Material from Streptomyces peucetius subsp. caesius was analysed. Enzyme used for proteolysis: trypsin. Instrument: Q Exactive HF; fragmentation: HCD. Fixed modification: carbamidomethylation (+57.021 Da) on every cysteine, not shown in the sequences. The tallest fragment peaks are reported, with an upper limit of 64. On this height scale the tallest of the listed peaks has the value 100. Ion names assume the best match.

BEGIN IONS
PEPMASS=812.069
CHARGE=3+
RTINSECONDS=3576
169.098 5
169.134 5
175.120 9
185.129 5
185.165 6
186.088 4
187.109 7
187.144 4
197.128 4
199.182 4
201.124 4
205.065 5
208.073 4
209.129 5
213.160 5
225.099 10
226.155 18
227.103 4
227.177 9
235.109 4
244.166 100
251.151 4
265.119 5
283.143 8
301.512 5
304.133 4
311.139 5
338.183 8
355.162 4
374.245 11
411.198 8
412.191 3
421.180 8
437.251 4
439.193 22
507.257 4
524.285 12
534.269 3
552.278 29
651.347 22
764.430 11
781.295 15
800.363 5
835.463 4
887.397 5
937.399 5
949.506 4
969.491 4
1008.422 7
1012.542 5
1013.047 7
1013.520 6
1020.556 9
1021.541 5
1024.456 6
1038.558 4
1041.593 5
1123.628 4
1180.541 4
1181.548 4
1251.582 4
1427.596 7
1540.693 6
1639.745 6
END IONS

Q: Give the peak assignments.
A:
244.166 y2 +PK
800.363 y6
887.397 y7 +S
1024.456 y8 +H
1180.541 y10 +GV
1251.582 y11 +A
439.193 b4
552.278 b5 +L
651.347 b6 +V
764.430 b7 +I
835.463 b8 +A
949.506 b9 +N
1020.556 b10 +A
226.155 y2-H2O
421.180 b4-H2O
534.269 b5-H2O
187.109 a2
411.198 a4
524.285 a5
185.129 int(IA)
185.165 int(LV-CO)
186.088 int(AN)
213.160 int(LV)
225.099 int(SH)
235.109 int(AY)
251.151 int(HL)
283.143 int(FY-CO)
311.139 int(FY)
338.183 int(SHL)
437.251 int(VSHL)
1181.548 y10 isotope

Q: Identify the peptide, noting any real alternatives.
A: DVSHLVIANAYAGVHSFYMDPK [very high, 99%]

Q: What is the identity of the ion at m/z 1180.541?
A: Peak m/z 1180.541 -> y10: the last 10 residues (GVHSFYMDPK), charge 1+.

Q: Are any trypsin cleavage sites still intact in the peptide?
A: Zero.